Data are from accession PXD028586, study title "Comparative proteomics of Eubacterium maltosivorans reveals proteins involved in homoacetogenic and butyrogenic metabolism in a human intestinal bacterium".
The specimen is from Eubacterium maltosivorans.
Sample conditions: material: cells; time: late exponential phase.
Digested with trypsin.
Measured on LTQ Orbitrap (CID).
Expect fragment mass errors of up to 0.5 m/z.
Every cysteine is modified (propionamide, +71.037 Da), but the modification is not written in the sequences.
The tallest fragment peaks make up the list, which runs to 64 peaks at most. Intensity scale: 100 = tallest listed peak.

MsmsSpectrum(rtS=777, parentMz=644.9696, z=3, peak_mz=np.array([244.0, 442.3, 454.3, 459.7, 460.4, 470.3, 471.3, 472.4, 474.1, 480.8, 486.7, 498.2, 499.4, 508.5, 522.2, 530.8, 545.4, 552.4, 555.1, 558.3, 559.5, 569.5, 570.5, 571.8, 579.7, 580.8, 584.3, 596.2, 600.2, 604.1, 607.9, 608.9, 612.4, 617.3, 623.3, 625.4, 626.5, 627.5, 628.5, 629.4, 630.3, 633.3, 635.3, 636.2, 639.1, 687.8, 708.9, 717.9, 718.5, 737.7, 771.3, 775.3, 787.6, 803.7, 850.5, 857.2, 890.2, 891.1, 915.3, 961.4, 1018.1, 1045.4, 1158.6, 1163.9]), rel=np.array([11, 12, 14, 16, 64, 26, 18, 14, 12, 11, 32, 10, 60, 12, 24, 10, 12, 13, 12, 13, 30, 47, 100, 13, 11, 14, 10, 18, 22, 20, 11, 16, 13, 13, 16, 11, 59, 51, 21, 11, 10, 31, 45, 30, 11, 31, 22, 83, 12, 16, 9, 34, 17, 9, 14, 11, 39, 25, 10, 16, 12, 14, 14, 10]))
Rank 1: LEKGAPCSDADESVNQAK - 0.99
Elemental formula: C78H129N23O32S
Calculated monoisotopic mass: 1931.8895 Da
Precursor error: -1.3 ppm
Share of listed intensity explained: 39%
Cleavages seen: 7 of 17
Precursor neutral mass: 1931.887 Da
Residues the ladder does not order: L1-A5, C7-D9, E12-S13, N15-K18
Assignments: y13^2 at 717.9; y4 at 460.4; b5 at 499.4; b12-H2O^2 at 635.3; y8 at 890.2; y7 at 775.3; b9^2 at 486.7; b13^2 at 687.8; y5 at 559.5; y8+i at 891.1; b10^2 at 522.2; b6 at 596.2; b14^2 at 737.7; y9 at 961.4; b11 at 1158.6; y4-H2O at 442.3; b11^2 at 579.7; prec-H2O^3 at 639.1